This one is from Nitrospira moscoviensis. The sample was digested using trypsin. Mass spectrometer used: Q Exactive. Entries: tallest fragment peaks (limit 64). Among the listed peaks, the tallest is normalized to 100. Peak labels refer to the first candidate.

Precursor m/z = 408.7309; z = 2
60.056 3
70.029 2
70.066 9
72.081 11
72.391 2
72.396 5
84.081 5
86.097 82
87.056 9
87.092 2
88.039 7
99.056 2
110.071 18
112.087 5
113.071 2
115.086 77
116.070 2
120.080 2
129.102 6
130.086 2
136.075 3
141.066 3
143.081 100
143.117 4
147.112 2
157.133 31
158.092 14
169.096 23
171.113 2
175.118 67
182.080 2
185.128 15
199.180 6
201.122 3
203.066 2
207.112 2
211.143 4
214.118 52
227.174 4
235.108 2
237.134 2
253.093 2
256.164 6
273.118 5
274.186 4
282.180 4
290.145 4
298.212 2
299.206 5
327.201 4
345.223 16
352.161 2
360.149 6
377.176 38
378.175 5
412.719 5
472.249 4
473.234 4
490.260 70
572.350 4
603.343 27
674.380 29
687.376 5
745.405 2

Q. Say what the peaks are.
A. 175.118 y1 +R, 290.145 y2 +D, 377.176 y3 +S, 490.260 y4 +L, 603.343 y5 +L, 674.380 y6 +A, 143.081 b2 +AA, 214.118 b3 +A, 327.201 b4 +L, 158.092 y1-NH3, 273.118 y2-NH3, 360.149 y3-NH3, 472.249 y4-H2O, 473.234 y4-NH3, 115.086 a2, 299.206 a4, 157.133 int. AL-CO, 185.128 int. AL, 199.180 int. LL-CO, 201.122 int. LS, 203.066 int. SD, 227.174 int. LL, 256.164 int. AAL, 298.212 int. ALL, 86.097 immonium L/I, 88.039 immonium D, 112.087 immonium R-NH3

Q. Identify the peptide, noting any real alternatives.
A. AAALLSDR
Confidence: high
Alternative assignments: none